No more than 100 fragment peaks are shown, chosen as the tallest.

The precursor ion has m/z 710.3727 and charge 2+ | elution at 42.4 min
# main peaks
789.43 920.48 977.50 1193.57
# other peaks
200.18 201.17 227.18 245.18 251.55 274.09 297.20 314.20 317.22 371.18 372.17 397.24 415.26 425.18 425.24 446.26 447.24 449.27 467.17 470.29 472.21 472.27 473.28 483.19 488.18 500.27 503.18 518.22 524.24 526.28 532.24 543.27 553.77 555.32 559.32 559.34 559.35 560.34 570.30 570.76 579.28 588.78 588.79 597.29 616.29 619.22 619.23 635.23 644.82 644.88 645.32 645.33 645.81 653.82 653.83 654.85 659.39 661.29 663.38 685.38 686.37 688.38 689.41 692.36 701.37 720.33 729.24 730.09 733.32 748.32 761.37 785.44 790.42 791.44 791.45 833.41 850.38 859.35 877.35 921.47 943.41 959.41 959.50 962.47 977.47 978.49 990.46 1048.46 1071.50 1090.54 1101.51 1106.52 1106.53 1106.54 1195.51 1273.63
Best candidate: ILSEGMTELEVAK (confidence 99%)
PTMs: none
Backbone bonds with an ion: 11 of 12
Protein: Methionine aminopeptidase 1, mitochondrial (NEF87_001795, A0ABY6HPR6)
Location: 168-180
Neutral mass: 1418.731 Da
Fragment assignments:
317.22 → y3
446.26 → y4
559.35 → y5
688.38 → y6
789.43 → y7
920.48 → y8
977.50 → y9
1106.54 → y10
553.77 → y10 2+
1193.57 → y11
597.29 → y11 2+
653.83 → y12 2+
227.18 → b2
314.20 → b3
500.27 → b5
1273.63 → b12
959.50 → y9-H2O
588.78 → y11-NH3 2+
644.82 → y12-H2O 2+
645.32 → y12-NH3 2+
425.24 → b4-H2O
472.27 → a5
701.37 → prec-H2O 2+
645.33 → y12-H2O 2+ 13C

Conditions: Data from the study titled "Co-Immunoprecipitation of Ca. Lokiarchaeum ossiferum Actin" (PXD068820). Organism of origin: Candidatus Lokiarchaeum ossiferum. Sample details: material: formaldehyde-crosslinked cell lysate; treatment: anti-Lokiactin antibody pull-down; extract: immunoprecipitation, on-bead digest. Cleavage enzyme: trypsin. Spectra were acquired on timsTOF HT.